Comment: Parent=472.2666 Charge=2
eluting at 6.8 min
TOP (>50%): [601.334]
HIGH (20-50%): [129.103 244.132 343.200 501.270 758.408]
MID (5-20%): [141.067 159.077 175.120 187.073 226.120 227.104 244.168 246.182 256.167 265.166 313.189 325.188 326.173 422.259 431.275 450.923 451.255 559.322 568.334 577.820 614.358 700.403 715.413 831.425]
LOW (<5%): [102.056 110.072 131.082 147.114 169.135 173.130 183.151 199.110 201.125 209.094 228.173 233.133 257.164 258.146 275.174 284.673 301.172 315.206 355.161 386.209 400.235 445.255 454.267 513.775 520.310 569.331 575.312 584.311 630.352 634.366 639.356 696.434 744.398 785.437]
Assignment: DKVPISER
Assignment confidence: 90%
Close rivals: none
Chemical formula: C40H70N12O14
Calculated monoisotopic mass: 942.5134 Da
Matched intensity: 39%
Organism: Acididesulfobacillus acetoxydans
Precursor neutral mass: 942.519 Da
Order taken from the database: D1-K2, P4-E7
Peak annotations: y1 at 175.12, y5 at 601.33, y5^2 at 301.17, y6 at 700.40, b2 at 244.13, b3 at 343.20, y5-NH3 at 584.31, b2-H2O at 226.12, b2-NH3 at 227.10, b3-H2O at 325.19, b3-NH3 at 326.17, a3 at 315.21, Imm-E at 102.06

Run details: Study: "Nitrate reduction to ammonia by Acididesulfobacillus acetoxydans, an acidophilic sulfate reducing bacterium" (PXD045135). Biological source: Acididesulfobacillus acetoxydans. Sample details: strain: DSM 29876; material: cells; medium: anoxic basal medium with glycerol and yeast extract; time: mid-exponential phase; treatment: nitrate as electron acceptor (20 mM nitrate). Enzyme: trypsin. Mass spectrometer: Orbitrap Exploris 480. Fragmentation method: HCD.